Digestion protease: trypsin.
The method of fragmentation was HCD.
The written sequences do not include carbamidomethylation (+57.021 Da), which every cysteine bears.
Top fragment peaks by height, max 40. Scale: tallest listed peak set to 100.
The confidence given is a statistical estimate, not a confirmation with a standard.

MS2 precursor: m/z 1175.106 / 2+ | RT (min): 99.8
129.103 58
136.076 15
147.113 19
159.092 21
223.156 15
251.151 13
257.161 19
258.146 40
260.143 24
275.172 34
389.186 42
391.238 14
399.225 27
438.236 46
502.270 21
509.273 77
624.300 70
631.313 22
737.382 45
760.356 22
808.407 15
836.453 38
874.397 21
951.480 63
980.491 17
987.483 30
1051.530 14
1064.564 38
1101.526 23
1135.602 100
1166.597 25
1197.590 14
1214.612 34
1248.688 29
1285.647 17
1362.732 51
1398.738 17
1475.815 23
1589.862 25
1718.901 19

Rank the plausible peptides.
MKELEENLNIAIDVIDAYQK
Posterior probability: 99%

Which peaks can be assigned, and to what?
- 147.113: y1 +K
- 275.172: y2 +Q
- 438.236: y3 +Y
- 509.273: y4 +A
- 624.300: y5 +D
- 737.382: y6 +I
- 836.453: y7 +V
- 951.480: y8 +D
- 1064.564: y9 +I
- 1135.602: y10 +A
- 1248.688: y11 +I
- 1362.732: y12 +N
- 1475.815: y13 +L
- 1589.862: y14 +N
- 1718.901: y15 +E
- 260.143: b2 +MK
- 389.186: b3 +E
- 502.270: b4 +L
- 631.313: b5 +E
- 760.356: b6 +E
- 874.397: b7 +N
- 987.483: b8 +L
- 1101.526: b9 +N
- 1214.612: b10 +I
- 1285.647: b11 +A
- 1398.738: b12 +I
- 129.103: y1-H2O
- 257.161: y2-H2O
- 258.146: y2-NH3
- 1197.590: b10-NH3
- 1166.597: p-NH3++
- 399.225: int. AIDV
- 136.076: imm. Y

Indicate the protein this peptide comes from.
Ataxin-10 (ATXN10, Q9UBB4), residues 190 to 209.

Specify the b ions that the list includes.
b2, b3, b4, b5, b6, b7, b8, b9, b10, b11 and b12.

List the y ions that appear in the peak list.
y1, y2, y3, y4, y5, y6, y7, y8, y9, y10, y11, y12, y13, y14 and y15.